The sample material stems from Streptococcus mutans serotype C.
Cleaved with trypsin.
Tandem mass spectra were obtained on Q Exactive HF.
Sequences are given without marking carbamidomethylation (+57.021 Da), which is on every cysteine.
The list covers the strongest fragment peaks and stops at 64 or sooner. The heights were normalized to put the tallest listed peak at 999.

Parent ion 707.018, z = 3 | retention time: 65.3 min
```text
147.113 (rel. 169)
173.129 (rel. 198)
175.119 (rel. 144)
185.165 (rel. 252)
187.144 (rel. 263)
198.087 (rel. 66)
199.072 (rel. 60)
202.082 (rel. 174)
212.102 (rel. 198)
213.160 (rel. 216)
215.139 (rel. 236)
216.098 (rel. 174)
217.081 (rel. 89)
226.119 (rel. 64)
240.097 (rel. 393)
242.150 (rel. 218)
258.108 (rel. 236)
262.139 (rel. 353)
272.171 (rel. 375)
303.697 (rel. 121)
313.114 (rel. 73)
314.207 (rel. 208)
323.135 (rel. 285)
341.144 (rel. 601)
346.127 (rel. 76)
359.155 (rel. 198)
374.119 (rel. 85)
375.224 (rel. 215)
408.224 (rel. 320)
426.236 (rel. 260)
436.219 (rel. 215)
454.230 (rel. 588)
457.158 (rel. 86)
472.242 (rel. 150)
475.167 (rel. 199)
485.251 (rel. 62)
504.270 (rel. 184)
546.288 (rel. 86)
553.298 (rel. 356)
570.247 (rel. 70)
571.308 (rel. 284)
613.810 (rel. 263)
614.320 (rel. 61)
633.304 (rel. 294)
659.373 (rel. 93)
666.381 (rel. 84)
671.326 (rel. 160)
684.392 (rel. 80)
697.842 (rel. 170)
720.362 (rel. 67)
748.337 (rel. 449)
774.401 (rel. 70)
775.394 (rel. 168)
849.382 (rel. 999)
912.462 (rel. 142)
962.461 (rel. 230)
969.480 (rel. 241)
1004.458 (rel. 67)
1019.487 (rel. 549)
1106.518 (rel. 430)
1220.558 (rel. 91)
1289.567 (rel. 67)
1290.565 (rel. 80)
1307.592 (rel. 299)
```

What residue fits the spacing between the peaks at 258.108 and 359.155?
Between the peaks lies a gap of 101.047, matching threonine (T), for which the residue mass is 101.048.

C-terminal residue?
The residue is lysine (K).

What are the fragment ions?
- 147.113: y1
- 262.139: y2
- 375.224: y3
- 504.270: y4
- 633.304: y5
- 748.337: y6
- 849.382: y7
- 962.461: y8
- 1019.487: y9
- 1106.518: y10
- 1220.558: y11
- 1307.592: y12
- 258.108: b2
- 359.155: b3
- 472.242: b4
- 571.308: b5
- 684.392: b6
- 1290.565: y12-NH3
- 240.097: b2-H2O
- 341.144: b3-H2O
- 454.230: b4-H2O
- 553.298: b5-H2O
- 666.381: b6-H2O
- 185.165: internal-IV-CO
- 187.144: internal-TI-CO
- 198.087: internal-QS-H2O
- 199.072: internal-TD-H2O
- 202.082: internal-SN
- 213.160: internal-IV
- 215.139: internal-TI
- 216.098: internal-QS
- 217.081: internal-TD
- 242.150: internal-IQ
- 314.207: internal-TIV
- 374.119: internal-DEE
- 475.167: internal-TDEE

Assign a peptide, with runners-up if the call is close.
EQTIVIQSNSGLTDEEIDK (confident, 99%)

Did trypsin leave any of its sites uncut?
It has none.